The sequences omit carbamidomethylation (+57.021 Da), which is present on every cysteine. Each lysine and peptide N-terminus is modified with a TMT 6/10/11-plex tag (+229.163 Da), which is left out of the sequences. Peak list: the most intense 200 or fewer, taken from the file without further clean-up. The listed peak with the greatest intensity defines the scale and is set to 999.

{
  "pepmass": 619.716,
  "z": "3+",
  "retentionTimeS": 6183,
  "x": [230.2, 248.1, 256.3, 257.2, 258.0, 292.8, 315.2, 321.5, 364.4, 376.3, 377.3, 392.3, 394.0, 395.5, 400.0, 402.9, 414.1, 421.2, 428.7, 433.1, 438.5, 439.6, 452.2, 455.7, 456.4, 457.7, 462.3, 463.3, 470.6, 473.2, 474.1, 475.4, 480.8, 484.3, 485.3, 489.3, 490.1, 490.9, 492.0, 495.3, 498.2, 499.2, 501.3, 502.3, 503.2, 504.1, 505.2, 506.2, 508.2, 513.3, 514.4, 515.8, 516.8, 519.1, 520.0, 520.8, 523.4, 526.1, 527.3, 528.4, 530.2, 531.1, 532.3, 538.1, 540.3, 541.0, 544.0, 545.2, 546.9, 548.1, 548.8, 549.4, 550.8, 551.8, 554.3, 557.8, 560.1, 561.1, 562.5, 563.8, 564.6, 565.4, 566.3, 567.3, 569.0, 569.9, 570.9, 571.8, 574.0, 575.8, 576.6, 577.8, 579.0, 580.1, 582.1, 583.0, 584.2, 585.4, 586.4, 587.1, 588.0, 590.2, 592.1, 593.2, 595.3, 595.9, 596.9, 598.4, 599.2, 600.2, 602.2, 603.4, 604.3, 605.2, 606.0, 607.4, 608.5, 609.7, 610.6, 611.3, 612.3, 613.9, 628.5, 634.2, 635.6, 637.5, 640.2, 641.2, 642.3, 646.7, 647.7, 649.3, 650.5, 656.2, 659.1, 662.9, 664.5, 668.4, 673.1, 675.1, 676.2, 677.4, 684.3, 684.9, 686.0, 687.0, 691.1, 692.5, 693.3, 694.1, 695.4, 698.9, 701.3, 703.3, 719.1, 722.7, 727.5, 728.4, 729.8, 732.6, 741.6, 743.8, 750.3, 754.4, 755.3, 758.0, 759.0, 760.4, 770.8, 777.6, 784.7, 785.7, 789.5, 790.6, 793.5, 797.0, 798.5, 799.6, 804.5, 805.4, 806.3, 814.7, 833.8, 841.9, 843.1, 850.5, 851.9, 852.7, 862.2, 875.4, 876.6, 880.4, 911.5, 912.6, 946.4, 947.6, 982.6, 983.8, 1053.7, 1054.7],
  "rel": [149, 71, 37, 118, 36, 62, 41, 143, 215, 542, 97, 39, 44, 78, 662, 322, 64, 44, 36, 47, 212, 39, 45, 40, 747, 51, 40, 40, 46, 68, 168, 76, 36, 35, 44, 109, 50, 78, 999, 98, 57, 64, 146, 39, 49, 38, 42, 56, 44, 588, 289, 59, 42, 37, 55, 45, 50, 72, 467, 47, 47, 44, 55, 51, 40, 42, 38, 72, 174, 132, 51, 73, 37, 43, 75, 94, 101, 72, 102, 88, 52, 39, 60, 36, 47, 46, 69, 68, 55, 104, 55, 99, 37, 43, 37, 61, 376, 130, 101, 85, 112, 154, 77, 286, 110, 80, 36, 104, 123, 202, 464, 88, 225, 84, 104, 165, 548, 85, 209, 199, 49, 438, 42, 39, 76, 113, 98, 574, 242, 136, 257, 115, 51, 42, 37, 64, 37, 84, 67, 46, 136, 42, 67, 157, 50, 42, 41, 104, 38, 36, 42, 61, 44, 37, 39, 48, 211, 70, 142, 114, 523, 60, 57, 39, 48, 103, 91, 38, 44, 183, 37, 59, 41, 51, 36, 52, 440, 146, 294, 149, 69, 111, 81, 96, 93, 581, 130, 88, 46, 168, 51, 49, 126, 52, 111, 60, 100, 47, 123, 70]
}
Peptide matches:
  TAVLLALAAYGAHK (99%)
Chemical formula: C81[13C]8H147N19[15N]2O21
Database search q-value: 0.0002
Protein match: ATP-binding cassette sub-family D member 1 (ABCD1, P33897)
Precursor neutral mass: 1856.126 Da
Residues the ladder does not order: T1-V3
Peak identities:
| m/z | ion |
|---|---|
| 376.3 | y1 |
| 377.3 | y1 isotope |
| 400.0 | b6++ |
| 402.9 | y5++ |
| 456.4 | b7++ |
| 492.0 | b8++ |
| 495.3 | y2-H2O |
| 501.3 | b3 |
| 502.3 | b3 isotope |
| 513.3 | y2 |
| 527.3 | b9++ |
| 584.2 | y3 |
| 585.4 | y3 isotope |
| 613.9 | prec-H2O+++ |
| 637.5 | b11++ |
| 641.2 | y4 |
| 642.3 | y4 isotope |
| 727.5 | b5 |
| 741.6 | b13++ |
| 798.5 | b6 |
| 799.6 | b6 isotope |
| 804.5 | y5 |
| 805.4 | y5 isotope |
| 875.4 | y6 |
| 876.6 | y6 isotope |
| 911.5 | b7 |
| 912.6 | b7 isotope |
| 946.4 | y7 |
| 947.6 | y7 isotope |
| 982.6 | b8 |
| 983.8 | b8 isotope |
| 1053.7 | b9 |
| 1054.7 | b9 isotope |

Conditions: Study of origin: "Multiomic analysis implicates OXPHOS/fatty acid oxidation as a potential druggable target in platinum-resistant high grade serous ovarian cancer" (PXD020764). Sample from Homo sapiens. Sample details: material: cells; health: high grade serous ovarian cancer; extract: acetyl-lysine peptide enrichment (acetylome); multiplexed conditions: cell line pairs (platinum-sensitive and resistant), carboplatin 8 h, 24 h or vehicle, plus bridge channel. The peptides result from digestion with trypsin. Instrument and fragmentation method: Orbitrap Fusion, CID. The fragment scans are low resolution (about ±0.5 m/z).